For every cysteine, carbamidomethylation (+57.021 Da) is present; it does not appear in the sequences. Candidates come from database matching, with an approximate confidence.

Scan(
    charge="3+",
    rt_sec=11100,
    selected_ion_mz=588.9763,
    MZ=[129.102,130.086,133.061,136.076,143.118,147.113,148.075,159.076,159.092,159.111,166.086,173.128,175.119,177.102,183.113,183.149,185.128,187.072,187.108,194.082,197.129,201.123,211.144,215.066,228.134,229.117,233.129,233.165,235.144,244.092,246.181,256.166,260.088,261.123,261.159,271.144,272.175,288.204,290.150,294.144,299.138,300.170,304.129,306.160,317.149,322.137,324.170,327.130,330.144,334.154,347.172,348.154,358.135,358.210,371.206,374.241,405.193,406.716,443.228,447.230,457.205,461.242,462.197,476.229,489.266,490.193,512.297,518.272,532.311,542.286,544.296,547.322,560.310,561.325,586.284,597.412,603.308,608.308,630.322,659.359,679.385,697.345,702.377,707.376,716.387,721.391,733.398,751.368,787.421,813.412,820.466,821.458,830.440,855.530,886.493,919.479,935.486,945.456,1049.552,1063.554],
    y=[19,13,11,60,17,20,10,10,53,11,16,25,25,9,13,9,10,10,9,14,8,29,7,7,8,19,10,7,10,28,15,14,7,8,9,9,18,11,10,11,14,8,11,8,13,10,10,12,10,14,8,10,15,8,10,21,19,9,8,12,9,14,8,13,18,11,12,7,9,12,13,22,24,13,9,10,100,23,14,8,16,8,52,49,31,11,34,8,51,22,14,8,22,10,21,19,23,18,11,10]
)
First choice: VPYSLFLDQVNDGAVK
Confidence in the match: confident, 99%
Could also be: nothing close
Elemental formula: C81H125N19O25; Error: -1.3 ppm; Backbone bonds with an ion: 13 of 15; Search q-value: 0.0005; Residues whose order the peaks leave open: V1-P2, Y3-S4
Peak annotations: 129.102 = y1-H2O, 130.086 = y1-NH3, 136.076 = Imm-Y, 147.113 = y1, 159.111 = y3 2+, 197.129 = b2, 228.134 = internal GAV, 244.092 = internal DGA, 246.181 = y2, 330.144 = internal PYS-H2O, 348.154 = internal PYS, 358.135 = internal NDGA, 374.241 = y4, 406.716 = y8-H2O 2+, 447.230 = b4, 457.205 = internal DQVN, 461.242 = internal PYSL, 489.266 = y5, 532.311 = a5, 560.310 = b5, 586.284 = y6-NH3, 603.308 = y6, 608.308 = internal PYSLF, 679.385 = a6, 702.377 = y7, 707.376 = b6, 721.391 = internal PYSLFL, 813.412 = y8-NH3, 820.466 = b7, 830.440 = y8, 935.486 = b8, 945.456 = y9, 1063.554 = b9

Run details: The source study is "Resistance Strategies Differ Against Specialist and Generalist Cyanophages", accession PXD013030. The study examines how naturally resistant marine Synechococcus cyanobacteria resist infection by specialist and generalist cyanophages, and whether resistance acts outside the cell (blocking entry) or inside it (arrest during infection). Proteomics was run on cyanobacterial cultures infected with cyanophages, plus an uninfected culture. Conditions of this sample: organism: Synechococcus; treatment: cyanophage infection. Protein digestion was performed with trypsin. Fragmentation by HCD; spectra measured on Q Exactive.